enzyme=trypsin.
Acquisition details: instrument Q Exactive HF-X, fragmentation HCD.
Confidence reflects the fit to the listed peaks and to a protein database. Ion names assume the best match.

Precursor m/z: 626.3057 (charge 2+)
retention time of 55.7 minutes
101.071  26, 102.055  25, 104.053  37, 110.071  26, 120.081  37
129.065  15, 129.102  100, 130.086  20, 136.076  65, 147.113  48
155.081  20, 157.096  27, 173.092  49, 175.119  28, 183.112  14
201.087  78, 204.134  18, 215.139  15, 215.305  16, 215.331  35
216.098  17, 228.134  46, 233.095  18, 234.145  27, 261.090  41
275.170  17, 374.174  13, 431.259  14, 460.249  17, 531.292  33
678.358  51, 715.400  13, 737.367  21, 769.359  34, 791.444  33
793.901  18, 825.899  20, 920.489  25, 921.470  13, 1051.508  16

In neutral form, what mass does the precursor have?
Neutral mass: 1250.597 Da; formula: (m/z − 1.00728) × 2.

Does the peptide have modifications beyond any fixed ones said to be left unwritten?
No.

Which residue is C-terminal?
Residue: lysine (K).

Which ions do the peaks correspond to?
[(147.113, "y1+"), (460.249, "y4+"), (531.292, "y5+"), (678.358, "y6+"), (791.444, "y7+"), (920.489, "y8+"), (1051.508, "y9+"), (201.087, "b2+"), (129.102, "y1-H2O+"), (130.086, "y1-NH3+"), (173.092, "a2+"), (374.174, "int(MEL)"), (101.071, "immonium Q"), (102.055, "immonium E"), (104.053, "immonium M"), (120.081, "immonium F")]

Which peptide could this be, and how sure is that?
- AEMELFANQAK, probability 0.99

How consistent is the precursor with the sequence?
Compared with the calculated m/z (626.3055), the error amounts to +0.3 ppm.

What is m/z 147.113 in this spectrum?
Identity of m/z 147.113: y1+ - the last residue (K), charge 1+.

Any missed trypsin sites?
It has none.

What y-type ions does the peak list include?
y1, y4, y5, y6, y7, y8 and y9.